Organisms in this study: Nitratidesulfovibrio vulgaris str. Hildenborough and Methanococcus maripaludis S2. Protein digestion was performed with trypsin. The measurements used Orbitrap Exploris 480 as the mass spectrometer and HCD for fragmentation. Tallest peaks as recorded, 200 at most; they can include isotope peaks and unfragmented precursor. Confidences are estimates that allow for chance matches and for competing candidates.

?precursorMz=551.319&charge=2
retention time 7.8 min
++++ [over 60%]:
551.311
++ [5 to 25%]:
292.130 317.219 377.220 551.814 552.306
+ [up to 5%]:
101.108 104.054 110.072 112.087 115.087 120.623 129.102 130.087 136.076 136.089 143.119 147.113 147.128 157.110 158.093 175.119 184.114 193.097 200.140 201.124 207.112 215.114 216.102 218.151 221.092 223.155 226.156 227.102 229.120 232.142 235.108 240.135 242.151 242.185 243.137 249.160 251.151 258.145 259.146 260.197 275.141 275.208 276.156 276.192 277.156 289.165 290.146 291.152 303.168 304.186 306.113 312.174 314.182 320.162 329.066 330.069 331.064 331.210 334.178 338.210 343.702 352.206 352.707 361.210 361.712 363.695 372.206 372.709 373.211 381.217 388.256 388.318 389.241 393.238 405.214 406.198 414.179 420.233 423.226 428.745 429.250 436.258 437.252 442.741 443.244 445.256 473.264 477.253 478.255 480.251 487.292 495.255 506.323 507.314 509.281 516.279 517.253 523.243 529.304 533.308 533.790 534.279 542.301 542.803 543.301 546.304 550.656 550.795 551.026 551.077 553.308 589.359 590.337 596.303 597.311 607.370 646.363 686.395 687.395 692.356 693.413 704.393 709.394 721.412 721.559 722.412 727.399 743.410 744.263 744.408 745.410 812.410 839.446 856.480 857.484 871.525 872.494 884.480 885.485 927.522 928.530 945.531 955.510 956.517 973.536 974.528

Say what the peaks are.
147.113 y1 +K; 218.151 y2 +A; 381.217 y3 +Y; 495.255 y4 +N; 596.303 y5 +T; 709.394 y6 +L; 945.531 y8 +HV; 473.264 y8^2; 393.238 b3 +RHV; 506.323 b4 +L; 607.370 b5 +T; 304.186 b5^2; 721.412 b6 +N; 361.210 b6^2; 884.480 b7 +Y; 442.741 b7^2; 955.510 b8 +A; 478.255 b8^2; 129.102 y1-H2O; 130.087 y1-NH3; 200.140 y2-H2O; 201.124 y2-NH3; 290.146 y5-NH3^2; 692.356 y6-NH3; 927.522 y8-H2O; 276.156 b2-H2O; 589.359 b5-H2O; 590.337 b5-NH3; 704.393 b6-NH3; 352.206 b6-H2O^2; 693.413 a6; 856.480 a7; 542.301 prec-H2O^2; 542.803 prec-NH3^2; 551.311 prec^2; 101.108 imm. K; 110.072 imm. H; 112.087 imm. R-NH3; 136.076 imm. Y; 352.707 b6-H2O^2 isotope; 361.712 b6^2 isotope; 443.244 b7^2 isotope; 543.301 prec-NH3^2 isotope; 551.814 prec^2 isotope; 722.412 b6 isotope; 857.484 a7 isotope; 885.485 b7 isotope; 928.530 y8-H2O isotope; 956.517 b8 isotope

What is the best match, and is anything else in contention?
RHVLTNYAK
Posterior probability: 0.90

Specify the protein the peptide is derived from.
tRNA(Ile)-lysidine/2-thiocytidine synthase N-terminal domain-containing protein (MMP1353, Q6LXJ7, Methanococcus maripaludis), residues 178 to 186.

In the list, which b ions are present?
b3, b4, b5, b6, b7 and b8.

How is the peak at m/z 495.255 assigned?
The m/z 495.255 peak is y4, meaning the last 4 residues (NYAK), charge 1+.

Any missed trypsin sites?
1; cleavage was missed after R1.